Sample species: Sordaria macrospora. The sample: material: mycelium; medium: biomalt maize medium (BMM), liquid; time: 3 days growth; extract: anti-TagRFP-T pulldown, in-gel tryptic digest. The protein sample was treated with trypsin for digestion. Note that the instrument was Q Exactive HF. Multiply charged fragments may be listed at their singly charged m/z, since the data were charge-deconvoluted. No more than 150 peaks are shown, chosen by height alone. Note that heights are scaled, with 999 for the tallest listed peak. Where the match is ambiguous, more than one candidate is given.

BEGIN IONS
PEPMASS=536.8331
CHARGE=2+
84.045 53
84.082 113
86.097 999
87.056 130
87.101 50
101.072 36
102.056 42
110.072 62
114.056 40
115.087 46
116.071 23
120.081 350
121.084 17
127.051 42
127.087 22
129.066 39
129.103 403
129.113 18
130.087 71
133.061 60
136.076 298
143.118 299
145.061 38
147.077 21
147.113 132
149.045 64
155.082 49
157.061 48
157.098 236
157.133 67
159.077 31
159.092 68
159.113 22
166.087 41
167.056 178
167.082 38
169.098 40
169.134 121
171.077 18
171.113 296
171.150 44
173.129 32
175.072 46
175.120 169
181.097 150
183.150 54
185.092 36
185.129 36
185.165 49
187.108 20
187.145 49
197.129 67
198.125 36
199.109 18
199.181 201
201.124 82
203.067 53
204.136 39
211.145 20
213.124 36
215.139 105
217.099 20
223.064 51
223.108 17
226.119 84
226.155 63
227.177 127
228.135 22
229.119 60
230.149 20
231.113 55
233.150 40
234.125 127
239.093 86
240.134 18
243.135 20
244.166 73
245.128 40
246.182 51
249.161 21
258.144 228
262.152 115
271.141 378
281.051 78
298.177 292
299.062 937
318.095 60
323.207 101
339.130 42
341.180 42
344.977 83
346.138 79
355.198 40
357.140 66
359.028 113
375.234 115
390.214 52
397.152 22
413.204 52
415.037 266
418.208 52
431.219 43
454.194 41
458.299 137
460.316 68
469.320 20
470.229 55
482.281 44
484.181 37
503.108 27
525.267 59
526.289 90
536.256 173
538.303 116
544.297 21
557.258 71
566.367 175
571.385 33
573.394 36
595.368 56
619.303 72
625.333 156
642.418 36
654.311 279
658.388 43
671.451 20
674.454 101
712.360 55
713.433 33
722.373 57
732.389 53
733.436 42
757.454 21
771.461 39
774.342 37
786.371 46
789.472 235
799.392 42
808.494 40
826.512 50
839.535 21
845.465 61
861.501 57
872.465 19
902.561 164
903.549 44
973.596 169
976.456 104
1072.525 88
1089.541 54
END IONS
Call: VALDTLTIVK
How sure: confident
Next best: none found
Mods: none
Chemical formula: C49H89N11O15
Precursor error: -2.2 ppm
Share of listed intensity explained: 23%
Measured neutral mass: 1071.652 Da
Stretches of unproven order: T7-I8
Interpreted peaks: 86.097 -> immonium L/I; 129.103 -> y1-H2O; 143.118 -> a2; 171.113 -> b2; 789.472 -> y7; 973.596 -> y9; 902.561 -> y8; 147.113 -> y1; 84.082 -> immonium K-NH3; 674.454 -> y6; 130.087 -> y1-NH3; 460.316 -> y4; 246.182 -> y2; 87.101 -> immonium L/I M+1; 771.461 -> y7-H2O; 573.394 -> y5